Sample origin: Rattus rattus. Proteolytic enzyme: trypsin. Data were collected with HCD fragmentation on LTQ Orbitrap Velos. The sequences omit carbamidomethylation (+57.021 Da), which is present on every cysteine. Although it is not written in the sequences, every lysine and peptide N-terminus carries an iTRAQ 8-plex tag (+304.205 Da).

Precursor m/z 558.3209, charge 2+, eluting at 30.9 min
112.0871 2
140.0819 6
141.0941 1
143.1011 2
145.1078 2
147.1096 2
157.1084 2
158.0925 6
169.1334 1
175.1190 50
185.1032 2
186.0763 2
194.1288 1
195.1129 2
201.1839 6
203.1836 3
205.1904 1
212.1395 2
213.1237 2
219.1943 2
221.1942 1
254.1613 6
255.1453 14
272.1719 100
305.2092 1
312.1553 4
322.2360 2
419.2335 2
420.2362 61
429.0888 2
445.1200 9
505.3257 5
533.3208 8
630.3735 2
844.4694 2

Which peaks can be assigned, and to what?
175.1190 y1 +R, 272.1719 y2 +P, 420.2362 b1 +D, 533.3208 b2 +L, 630.3735 b3 +P, 844.4694 b5 +VD, 157.1084 y1-H2O, 158.0925 y1-NH3, 254.1613 y2-H2O, 255.1453 y2-NH3, 505.3257 a2, 312.1553 PVD internal, 112.0871 R-NH3 immonium, 305.2092 cleaved tag

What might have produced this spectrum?
* DLPVDPR: 0.99